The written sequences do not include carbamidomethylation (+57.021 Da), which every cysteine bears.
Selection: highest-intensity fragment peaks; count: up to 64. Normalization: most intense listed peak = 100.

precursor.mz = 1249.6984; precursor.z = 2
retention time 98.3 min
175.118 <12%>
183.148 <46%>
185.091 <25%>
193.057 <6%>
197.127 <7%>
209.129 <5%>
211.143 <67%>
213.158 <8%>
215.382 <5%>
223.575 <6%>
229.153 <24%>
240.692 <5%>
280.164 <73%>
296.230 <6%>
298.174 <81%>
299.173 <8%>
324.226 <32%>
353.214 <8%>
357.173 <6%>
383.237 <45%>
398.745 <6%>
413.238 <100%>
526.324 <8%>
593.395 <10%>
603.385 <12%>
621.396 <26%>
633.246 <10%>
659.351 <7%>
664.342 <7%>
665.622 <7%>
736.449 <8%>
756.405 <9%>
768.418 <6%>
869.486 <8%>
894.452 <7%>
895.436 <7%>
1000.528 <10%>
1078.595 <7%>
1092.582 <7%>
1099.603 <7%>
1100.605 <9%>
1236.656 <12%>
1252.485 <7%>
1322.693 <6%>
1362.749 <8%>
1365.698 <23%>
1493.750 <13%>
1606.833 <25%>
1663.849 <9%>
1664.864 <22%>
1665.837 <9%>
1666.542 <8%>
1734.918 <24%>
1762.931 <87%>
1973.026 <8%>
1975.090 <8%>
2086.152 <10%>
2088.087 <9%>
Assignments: y2 +LP (229.153); y4 +PS (413.238); y5 +I (526.324); y7 +PI (736.449); b8 (756.405); b9 +L (869.486); b10 +M (1000.528); b11 +V (1099.603); b12 +H (1236.656); b13 +E (1365.698); b14 +Q (1493.750); b15 +L (1606.833); b16 +G (1663.849); b17 +V (1762.931); b20 +PII (2086.152); y2-H2O (211.143); y3-H2O (298.174); y6-H2O (621.396); int PS (185.091); int VP (197.127); int PII (324.226)
Interpretation: AAQMGILALMVHEQLGVPIIPSLP, firm
Molecular formula: C114H192N28O30S2 | Theoretical neutral mass: 2497.3801 Da | Precursor error: +0.9 ppm | Explained intensity: 57% | Bonds covered: 13 of 23 | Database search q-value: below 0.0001 | Species: Phaeodactylum tricornutum | Measured neutral mass: 2497.382 Da | Residues the ladder does not order: A1-A8, P18-I19, P21-S22, L23-P24

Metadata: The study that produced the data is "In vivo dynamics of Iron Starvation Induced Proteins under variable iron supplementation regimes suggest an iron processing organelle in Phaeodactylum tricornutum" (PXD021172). The origin of the sample is Phaeodactylum tricornutum. The study follows the in vivo localisation of fluorescently tagged iron starvation induced proteins in the diatom Phaeodactylum tricornutum under different iron sources and iron status. A global proteomic analysis compared iron-deficient cells with iron-deficient cells exposed to the siderophore-analogue gallium-desferrichrome (Ga(III)-DFCH) to identify cellular responses to siderophores. Sample details: material: cells. The enzyme used for digestion was trypsin. Tandem mass spectra were obtained on Q Exactive Plus.